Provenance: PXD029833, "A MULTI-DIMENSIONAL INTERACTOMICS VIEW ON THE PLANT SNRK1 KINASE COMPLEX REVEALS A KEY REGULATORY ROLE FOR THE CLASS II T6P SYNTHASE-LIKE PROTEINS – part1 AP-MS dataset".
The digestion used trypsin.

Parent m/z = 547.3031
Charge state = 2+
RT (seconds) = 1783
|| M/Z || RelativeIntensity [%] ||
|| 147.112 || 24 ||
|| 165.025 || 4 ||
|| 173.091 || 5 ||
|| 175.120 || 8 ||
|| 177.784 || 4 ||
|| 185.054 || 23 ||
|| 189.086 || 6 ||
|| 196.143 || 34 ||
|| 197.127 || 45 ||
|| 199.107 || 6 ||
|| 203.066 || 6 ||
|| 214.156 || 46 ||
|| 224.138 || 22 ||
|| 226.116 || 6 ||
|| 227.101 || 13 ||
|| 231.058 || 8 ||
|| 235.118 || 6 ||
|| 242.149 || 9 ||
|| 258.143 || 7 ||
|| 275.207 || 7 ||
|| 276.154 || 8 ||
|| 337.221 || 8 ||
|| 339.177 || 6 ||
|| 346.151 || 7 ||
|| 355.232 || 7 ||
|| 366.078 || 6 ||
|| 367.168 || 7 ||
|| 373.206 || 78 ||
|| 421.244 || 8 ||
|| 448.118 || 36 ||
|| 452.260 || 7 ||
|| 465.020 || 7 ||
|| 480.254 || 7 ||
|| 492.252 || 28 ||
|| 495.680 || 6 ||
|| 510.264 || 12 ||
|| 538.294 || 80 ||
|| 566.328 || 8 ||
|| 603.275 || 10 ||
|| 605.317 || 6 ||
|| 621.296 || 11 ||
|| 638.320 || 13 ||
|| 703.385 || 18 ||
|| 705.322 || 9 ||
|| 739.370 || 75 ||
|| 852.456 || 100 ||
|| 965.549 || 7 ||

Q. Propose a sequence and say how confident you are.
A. QLLTQHPEK 99%

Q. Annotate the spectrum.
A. 147.112 y(1); 199.107 PE-CO internal; 214.156 a(2); 224.138 b(2)-H2O; 227.101 PE internal; 235.118 HP internal; 242.149 b(2); 258.143 y(2)-H2O; 276.154 y(2); 337.221 b(3)-H2O; 355.232 b(3); 367.168 TQH internal; 373.206 y(3); 480.254 LTQH internal; 492.252 y(4)-H2O; 510.264 y(4); 538.294 precursor-H2O(2+); 566.328 b(5)-H2O; 621.296 y(5)-NH3; 638.320 y(5); 703.385 b(6)-H2O; 739.370 y(6); 852.456 y(7)